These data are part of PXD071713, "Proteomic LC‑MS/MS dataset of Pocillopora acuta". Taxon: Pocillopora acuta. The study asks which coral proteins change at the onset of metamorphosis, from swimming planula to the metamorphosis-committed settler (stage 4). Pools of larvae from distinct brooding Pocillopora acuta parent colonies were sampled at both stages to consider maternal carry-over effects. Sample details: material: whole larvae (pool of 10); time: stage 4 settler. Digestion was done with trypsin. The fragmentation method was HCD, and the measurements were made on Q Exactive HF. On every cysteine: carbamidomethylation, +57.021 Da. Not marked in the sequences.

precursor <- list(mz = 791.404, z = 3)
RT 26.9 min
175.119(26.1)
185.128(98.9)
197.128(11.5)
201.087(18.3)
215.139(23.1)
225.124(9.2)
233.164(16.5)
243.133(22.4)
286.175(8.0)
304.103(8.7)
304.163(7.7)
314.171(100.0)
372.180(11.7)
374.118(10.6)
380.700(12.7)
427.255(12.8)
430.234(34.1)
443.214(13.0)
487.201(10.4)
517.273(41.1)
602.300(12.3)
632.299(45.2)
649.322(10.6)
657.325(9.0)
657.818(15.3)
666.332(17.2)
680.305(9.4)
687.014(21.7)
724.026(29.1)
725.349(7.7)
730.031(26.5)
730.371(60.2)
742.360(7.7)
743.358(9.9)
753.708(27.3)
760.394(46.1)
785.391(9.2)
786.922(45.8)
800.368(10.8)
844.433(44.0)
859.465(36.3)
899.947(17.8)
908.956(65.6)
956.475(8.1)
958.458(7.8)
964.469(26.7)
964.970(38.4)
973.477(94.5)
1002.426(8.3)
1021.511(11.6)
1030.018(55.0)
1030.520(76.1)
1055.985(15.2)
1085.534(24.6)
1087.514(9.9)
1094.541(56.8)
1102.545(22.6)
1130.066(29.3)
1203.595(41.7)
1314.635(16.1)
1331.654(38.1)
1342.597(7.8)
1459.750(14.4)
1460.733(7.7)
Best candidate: LAELEEDLKQTQDVKDNVER
Confidence in the match: firm
Calculated mass: 2371.1867 Da
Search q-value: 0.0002
Observed mass: 2371.190 Da
Stretches of unproven order: Q12-D13, N17-V18
Matched peaks:
y1: 175.119
b2: 185.128
int AE: 201.087
int EL-CO: 215.139
int EL-H2O: 225.124
int EL: 243.133
a3: 286.175
y2: 304.163
b3: 314.171
int ELE: 372.180
int EED: 374.118
y6²⁺: 380.700
b4: 427.255
y7²⁺: 430.234
int AELE: 443.214
int LEED: 487.201
y4: 517.273
y10²⁺: 602.300
y5: 632.299
y11-H2O²⁺: 657.325
y11-NH3²⁺: 657.818
y11²⁺: 666.332
y17³⁺: 687.014
y18³⁺: 730.031
y12²⁺: 730.371
y19³⁺: 753.708
y6: 760.394
precursor-H2O³⁺: 785.391
y13²⁺: 786.922
b7: 800.368
y14²⁺: 844.433
y7: 859.465
y15-H2O²⁺: 899.947
y15²⁺: 908.956
y8-H2O: 956.475
y16-H2O²⁺: 964.469
y16-NH3²⁺: 964.970
y16²⁺: 973.477
y17-NH3²⁺: 1021.511
y17²⁺: 1030.018
y17²⁺ iso1: 1030.520
y18²⁺: 1094.541
y9: 1102.545
y19²⁺: 1130.066
y10: 1203.595
y11-NH3: 1314.635
y11: 1331.654
y12: 1459.750